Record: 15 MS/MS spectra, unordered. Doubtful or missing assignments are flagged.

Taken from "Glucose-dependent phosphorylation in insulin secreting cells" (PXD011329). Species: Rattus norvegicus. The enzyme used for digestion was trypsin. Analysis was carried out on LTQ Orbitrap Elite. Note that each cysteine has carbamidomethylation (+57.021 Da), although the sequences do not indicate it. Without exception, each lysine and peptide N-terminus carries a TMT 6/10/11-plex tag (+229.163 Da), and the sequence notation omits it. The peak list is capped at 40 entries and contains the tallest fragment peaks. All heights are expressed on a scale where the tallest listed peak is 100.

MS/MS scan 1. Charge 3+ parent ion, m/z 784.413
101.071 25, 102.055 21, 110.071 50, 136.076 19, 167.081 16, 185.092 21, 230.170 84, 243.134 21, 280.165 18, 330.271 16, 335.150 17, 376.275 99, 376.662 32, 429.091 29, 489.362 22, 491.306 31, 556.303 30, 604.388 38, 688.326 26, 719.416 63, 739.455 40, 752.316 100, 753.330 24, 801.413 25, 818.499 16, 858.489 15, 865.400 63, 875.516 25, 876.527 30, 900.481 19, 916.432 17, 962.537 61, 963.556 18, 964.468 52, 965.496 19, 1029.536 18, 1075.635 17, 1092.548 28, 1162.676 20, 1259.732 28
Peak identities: 376.28 = y1; 491.31 = y2; 604.39 = y3; 719.42 = y4; 875.52 = y6; 962.54 = y7; 752.32 = b4; 865.40 = b5; 964.47 = b6; 858.49 = y6-NH3; 167.08 = int. PS-H2O; 185.09 = int. PS; 243.13 = int. EL; 101.07 = imm(Q); 102.06 = imm(E); 230.17 = cleaved tag
Proposed sequence: DM[Oxidation]MELVQPSISGVDLDK
Estimated confidence: low, 60%
Lower-ranked matches: DMM[Oxidation]ELVQPSISGVDLDK, low, 40%
These differ only in where the modification sits.

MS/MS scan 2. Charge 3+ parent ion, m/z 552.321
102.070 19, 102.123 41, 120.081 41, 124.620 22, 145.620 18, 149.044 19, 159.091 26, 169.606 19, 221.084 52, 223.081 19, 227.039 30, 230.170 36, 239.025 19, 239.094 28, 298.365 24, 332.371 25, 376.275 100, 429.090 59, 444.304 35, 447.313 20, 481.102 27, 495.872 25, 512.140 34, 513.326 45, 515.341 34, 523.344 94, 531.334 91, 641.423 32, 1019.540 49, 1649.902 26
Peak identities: 376.28 = y1; 523.34 = y2; 444.30 = b2; 531.33 = b3; 1019.54 = b7; 513.33 = b3-H2O; 120.08 = imm(F); 230.17 = cleaved tag
Proposed sequence: LTSPFEDIFK
Estimated confidence: high, 99%
Lower-ranked matches: nothing close
Modifications: only the fixed ones
Share of listed intensity explained: 44%

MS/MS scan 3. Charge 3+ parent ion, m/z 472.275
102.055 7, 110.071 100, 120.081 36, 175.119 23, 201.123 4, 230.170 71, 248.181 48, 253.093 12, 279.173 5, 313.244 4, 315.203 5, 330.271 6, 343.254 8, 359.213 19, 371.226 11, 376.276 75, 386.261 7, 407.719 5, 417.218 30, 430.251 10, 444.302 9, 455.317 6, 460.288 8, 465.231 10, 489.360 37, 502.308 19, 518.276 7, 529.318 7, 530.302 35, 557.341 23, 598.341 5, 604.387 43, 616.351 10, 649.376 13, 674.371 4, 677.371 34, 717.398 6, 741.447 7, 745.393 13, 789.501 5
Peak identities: 175.12 = y1; 460.29 = y4; 557.34 = y5; 279.17 = y5^2; 430.25 = b2; 529.32 = b3; 616.35 = b4; 745.39 = b5; 598.34 = b4-H2O; 717.40 = a5; 102.06 = imm(E); 230.17 = cleaved tag
Proposed sequence: AEVSELPSVVR
Estimated confidence: fairly high, 90%
Lower-ranked matches: nothing close
Modifications: only the fixed ones
Share of listed intensity explained: 24%

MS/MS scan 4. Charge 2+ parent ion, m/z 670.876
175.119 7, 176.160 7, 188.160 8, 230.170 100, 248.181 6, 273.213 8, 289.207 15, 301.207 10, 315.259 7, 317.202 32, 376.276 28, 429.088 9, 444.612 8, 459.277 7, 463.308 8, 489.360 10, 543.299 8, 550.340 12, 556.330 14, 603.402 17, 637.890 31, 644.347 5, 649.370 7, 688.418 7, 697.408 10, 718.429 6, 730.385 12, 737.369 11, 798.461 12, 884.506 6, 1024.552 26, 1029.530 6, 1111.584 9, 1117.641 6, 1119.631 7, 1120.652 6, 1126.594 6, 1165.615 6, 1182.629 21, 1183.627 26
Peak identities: 376.28 = y1; 463.31 = y2; 550.34 = y3; 697.41 = y4; 798.46 = y5; 1024.55 = y7; 317.20 = b1; 543.30 = b3; 644.35 = b4; 289.21 = a1; 230.17 = cleaved tag
Proposed sequence: SPETFSSK
Estimated confidence: high, 99%
Lower-ranked matches: nothing close
Modifications: only the fixed ones
Share of listed intensity explained: 47%

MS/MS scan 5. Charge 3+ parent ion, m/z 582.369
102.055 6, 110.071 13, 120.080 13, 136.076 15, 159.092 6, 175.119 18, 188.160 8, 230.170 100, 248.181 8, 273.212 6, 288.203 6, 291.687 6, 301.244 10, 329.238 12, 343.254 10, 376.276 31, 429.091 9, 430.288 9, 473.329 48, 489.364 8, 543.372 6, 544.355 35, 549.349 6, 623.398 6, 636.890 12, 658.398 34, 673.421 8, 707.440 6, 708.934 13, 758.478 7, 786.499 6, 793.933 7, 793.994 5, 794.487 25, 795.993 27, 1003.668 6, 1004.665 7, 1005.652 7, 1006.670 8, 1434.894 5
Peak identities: 376.28 = y1; 473.33 = y2; 544.36 = y5^2; 708.93 = y8^2; 329.24 = b1; 430.29 = b2; 543.37 = b3; 658.40 = b4; 636.89 = b7^2; 301.24 = a1; 159.09 = imm(W); 230.17 = cleaved tag
Proposed sequence: VTLDWAKPK
Estimated confidence: high, 99%
Lower-ranked matches: nothing close
Modifications: only the fixed ones
Share of listed intensity explained: 54%

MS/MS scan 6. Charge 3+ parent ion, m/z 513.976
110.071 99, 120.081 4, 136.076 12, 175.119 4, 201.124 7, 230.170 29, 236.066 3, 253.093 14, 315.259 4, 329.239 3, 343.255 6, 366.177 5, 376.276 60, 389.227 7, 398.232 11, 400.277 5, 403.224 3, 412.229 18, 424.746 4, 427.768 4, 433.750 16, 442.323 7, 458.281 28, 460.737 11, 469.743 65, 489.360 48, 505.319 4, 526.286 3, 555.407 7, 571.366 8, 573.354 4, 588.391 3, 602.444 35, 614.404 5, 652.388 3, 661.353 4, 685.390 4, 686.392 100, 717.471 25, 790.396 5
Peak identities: 376.28 = y1; 489.36 = y2; 602.44 = y3; 717.47 = y4; 427.77 = y5^2; 343.26 = b1; 458.28 = b2; 571.37 = b3; 686.39 = b4; 412.23 = b5^2; 469.74 = b6^2; 526.29 = b7^2; 403.22 = b5-H2O^2; 460.74 = b6-H2O^2; 315.26 = a1; 253.09 = int. DH; 366.18 = int. LDH; 110.07 = imm(H); 230.17 = cleaved tag
Proposed sequence: IDLDHDLIK
Estimated confidence: high, 99%
Lower-ranked matches: nothing close
Modifications: only the fixed ones
Share of listed intensity explained: 82%

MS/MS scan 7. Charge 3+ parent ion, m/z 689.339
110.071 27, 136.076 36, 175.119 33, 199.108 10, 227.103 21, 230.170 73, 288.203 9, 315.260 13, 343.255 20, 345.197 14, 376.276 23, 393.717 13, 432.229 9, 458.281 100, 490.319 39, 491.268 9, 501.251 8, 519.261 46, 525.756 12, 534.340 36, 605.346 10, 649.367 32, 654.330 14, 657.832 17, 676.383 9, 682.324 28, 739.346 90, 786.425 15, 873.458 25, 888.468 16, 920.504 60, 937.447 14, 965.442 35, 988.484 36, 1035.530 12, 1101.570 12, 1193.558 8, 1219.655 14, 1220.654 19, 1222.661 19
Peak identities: 175.12 = y1; 288.20 = y2; 534.34 = y4; 649.37 = y5; 786.43 = y6; 393.72 = y6^2; 873.46 = y7; 988.48 = y8; 1101.57 = y9; 345.20 = b1; 432.23 = b2; 519.26 = b3; 682.32 = b4; 739.35 = b5; 965.44 = b7; 1193.56 = b9; 501.25 = b3-H2O; 937.45 = b15-H2O^2; 491.27 = a3; 654.33 = a4; 199.11 = int. PE-CO; 227.10 = int. PE; 110.07 = imm(H); 136.08 = imm(Y); 230.17 = cleaved tag
Proposed sequence: DSSYGPEIDSHDFVLR
Estimated confidence: high, 99%
Lower-ranked matches: nothing close
Modifications: only the fixed ones
Share of listed intensity explained: 63%

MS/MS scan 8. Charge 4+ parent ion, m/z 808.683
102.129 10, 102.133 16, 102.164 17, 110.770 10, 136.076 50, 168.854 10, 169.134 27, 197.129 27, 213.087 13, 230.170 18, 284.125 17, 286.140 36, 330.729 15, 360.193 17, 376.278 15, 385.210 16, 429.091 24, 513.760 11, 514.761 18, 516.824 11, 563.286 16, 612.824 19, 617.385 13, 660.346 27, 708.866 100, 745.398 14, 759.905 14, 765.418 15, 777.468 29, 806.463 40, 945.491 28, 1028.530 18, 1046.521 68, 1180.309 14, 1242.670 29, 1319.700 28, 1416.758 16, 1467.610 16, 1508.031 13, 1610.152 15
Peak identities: 806.46 = y7; 1319.70 = y12; 660.35 = y12^2; 1416.76 = y13; 708.87 = y13^2; 765.42 = y14^2; 745.40 = b5; 945.49 = b7; 1046.52 = b8; 1242.67 = b10; 1028.53 = b8-H2O; 284.13 = int. PDA; 360.19 = int. PVY; 136.08 = imm(Y); 230.17 = cleaved tag
Proposed sequence: TVEEGAETPVYLALLPPDATEPHGQLVR
Estimated confidence: fairly high, 90%
Lower-ranked matches: nothing close
Modifications: only the fixed ones
Share of listed intensity explained: 53%

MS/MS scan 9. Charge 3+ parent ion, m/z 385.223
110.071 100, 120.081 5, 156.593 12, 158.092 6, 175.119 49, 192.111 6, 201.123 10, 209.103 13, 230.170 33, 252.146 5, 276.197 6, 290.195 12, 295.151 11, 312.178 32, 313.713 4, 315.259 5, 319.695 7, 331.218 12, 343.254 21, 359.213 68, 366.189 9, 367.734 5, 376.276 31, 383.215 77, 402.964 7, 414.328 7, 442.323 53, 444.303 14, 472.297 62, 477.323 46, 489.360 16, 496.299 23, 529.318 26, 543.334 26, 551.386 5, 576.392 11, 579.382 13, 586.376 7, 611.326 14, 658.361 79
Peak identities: 175.12 = y1; 312.18 = y2; 156.59 = y2^2; 383.22 = y3; 192.11 = y3^2; 496.30 = y4; 611.33 = y5; 359.21 = b1; 472.30 = b2; 543.33 = b3; 658.36 = b4; 158.09 = y1-NH3; 295.15 = y2-NH3; 366.19 = y3-NH3; 331.22 = a1; 444.30 = a2; 209.10 = int. AH; 110.07 = imm(H); 230.17 = cleaved tag
Proposed sequence: ELADIAHR
Estimated confidence: high, 99%
Lower-ranked matches: nothing close
Modifications: only the fixed ones
Share of listed intensity explained: 68%

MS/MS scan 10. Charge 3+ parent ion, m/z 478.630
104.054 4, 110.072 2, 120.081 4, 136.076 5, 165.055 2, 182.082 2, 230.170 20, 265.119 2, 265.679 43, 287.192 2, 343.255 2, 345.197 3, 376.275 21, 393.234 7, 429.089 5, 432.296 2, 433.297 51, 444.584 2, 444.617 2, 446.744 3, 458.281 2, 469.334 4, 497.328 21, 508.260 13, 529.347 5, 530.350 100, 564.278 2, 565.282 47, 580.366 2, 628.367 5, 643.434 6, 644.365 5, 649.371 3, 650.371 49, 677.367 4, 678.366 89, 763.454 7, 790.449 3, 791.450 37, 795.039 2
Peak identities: 376.28 = y1; 433.30 = y2; 530.35 = y3; 265.68 = y3^2; 643.43 = y4; 393.23 = b1; 508.26 = b2; 565.28 = b3; 678.37 = b4; 791.45 = b5; 650.37 = a4; 763.45 = a5; 136.08 = imm(Y); 230.17 = cleaved tag
Proposed sequence: YDGIILPGK
Estimated confidence: high, 99%
Lower-ranked matches: nothing close
Modifications: only the fixed ones
Share of listed intensity explained: 83%

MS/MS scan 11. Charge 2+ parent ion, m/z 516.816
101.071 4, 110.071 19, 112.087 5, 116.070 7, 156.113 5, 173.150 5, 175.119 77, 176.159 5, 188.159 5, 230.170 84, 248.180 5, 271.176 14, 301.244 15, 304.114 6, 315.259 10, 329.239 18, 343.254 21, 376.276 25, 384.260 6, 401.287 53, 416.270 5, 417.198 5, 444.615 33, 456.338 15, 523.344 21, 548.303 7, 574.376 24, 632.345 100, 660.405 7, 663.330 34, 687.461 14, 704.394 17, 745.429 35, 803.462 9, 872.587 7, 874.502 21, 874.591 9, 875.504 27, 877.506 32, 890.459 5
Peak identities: 175.12 = y1; 401.29 = y3; 704.39 = y6; 329.24 = b1; 416.27 = b2; 632.35 = b4; 745.43 = b5; 271.18 = y2-NH3; 384.26 = y3-NH3; 301.24 = a1; 304.11 = int. STD; 417.20 = int. STDL; 112.09 = imm(R-NH3); 230.17 = cleaved tag
Proposed sequence: VSTDLLR
Estimated confidence: fairly high, 95%
Lower-ranked matches: nothing close
Modifications: only the fixed ones
Share of listed intensity explained: 54%

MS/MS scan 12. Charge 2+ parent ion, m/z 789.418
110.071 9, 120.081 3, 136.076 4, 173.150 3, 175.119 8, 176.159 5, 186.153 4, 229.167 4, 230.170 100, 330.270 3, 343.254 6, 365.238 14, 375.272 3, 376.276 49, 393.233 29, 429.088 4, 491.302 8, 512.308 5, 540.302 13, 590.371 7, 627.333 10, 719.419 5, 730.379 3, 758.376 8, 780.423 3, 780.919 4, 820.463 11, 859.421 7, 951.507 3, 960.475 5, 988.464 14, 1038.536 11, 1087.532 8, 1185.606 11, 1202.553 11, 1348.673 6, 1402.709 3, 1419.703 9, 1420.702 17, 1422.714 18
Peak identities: 376.28 = y1; 491.30 = y2; 590.37 = y3; 719.42 = y4; 820.46 = y5; 951.51 = y6; 1038.54 = y7; 1185.61 = y8; 393.23 = b1; 540.30 = b2; 627.33 = b3; 758.38 = b4; 859.42 = b5; 988.46 = b6; 1087.53 = b7; 1202.55 = b8; 365.24 = a1; 512.31 = a2; 730.38 = a4; 960.48 = a6; 120.08 = imm(F); 136.08 = imm(Y); 230.17 = cleaved tag
Proposed sequence: YFSMTEVDK
Estimated confidence: high, 99%
Lower-ranked matches: nothing close
Modifications: only the fixed ones
Share of listed intensity explained: 75%

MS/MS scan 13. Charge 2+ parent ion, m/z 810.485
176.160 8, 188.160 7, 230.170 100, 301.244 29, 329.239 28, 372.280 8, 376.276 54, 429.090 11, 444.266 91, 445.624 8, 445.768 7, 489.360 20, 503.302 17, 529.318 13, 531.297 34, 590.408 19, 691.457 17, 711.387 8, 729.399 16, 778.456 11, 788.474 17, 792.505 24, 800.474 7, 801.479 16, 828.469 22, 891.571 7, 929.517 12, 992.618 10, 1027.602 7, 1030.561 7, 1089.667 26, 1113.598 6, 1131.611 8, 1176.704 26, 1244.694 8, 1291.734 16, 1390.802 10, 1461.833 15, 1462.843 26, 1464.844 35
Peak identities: 376.28 = y1; 489.36 = y2; 590.41 = y3; 691.46 = y4; 792.51 = y5; 891.57 = y6; 992.62 = y7; 1089.67 = y8; 1176.70 = y9; 1291.73 = y10; 329.24 = b1; 444.27 = b2; 531.30 = b3; 729.40 = b5; 828.47 = b6; 929.52 = b7; 1030.56 = b8; 1131.61 = b9; 1244.69 = b10; 711.39 = b5-H2O; 1113.60 = b9-H2O; 301.24 = a1; 503.30 = a3; 800.47 = a6; 801.48 = prec-H2O^2; 230.17 = cleaved tag
Proposed sequence: VDSPTVTTTLK
Estimated confidence: high, 99%
Lower-ranked matches: nothing close
Modifications: only the fixed ones
Share of listed intensity explained: 78%

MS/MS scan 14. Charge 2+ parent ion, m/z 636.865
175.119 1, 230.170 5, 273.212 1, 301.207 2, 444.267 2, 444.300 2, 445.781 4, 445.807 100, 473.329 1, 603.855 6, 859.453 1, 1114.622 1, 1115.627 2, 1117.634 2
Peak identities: 175.12 = y1; 859.45 = y9; 301.21 = b1; 273.21 = a1; 230.17 = cleaved tag
Proposed sequence: AIGAQANVGSR
Estimated confidence: fairly high, 90%
Lower-ranked matches: nothing close
Modifications: only the fixed ones
Share of listed intensity explained: 8%

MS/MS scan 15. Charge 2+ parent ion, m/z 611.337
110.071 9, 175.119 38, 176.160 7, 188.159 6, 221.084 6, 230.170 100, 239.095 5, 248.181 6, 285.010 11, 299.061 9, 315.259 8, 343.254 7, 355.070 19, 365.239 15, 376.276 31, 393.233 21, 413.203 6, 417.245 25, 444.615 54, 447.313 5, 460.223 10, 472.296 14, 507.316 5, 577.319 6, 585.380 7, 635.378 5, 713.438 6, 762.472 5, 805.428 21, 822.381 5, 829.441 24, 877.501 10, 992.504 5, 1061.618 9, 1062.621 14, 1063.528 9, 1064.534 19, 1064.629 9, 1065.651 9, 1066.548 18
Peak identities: 175.12 = y1; 417.25 = y3; 829.44 = y7; 393.23 = b1; 577.32 = b3; 805.43 = b5; 365.24 = a1; 413.20 = int. PSLD; 230.17 = cleaved tag
Proposed sequence: YPSLDLER
Estimated confidence: high, 98%
Lower-ranked matches: nothing close
Modifications: only the fixed ones
Share of listed intensity explained: 43%